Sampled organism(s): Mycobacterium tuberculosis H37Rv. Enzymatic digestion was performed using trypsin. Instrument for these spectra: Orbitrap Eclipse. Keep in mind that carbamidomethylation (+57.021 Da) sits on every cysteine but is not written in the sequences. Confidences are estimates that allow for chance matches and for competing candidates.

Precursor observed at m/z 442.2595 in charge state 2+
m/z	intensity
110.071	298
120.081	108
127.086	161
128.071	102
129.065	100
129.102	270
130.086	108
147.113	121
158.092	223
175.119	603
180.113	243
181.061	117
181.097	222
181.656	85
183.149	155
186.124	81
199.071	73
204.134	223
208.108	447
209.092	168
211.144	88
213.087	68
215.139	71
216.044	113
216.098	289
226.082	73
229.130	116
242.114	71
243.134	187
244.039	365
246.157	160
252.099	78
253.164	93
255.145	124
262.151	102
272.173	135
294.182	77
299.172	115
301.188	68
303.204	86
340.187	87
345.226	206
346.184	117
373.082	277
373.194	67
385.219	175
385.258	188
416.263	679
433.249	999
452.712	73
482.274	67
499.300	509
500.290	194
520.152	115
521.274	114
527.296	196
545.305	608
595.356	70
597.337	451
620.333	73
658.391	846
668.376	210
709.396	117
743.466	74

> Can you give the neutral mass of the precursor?
The value is 882.504 Da, the product of (m/z − 1.00728) and 2.

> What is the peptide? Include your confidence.
LRDPLNR - 95%

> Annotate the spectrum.
y1+ 175.119, y4+ 499.300, b3+ 385.219, b4+ 482.274, b5+ 595.356, b6+ 709.396, y1-NH3+ 158.092, b2-NH3+ 253.164, precursor-H2O++ 433.249

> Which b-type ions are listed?
b3, b4, b5 and b6.

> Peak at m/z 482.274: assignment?
At m/z 482.274 the ion is b4+, which denotes the first 4 residues (LRDP), charge 1+.

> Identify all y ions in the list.
y1 and y4.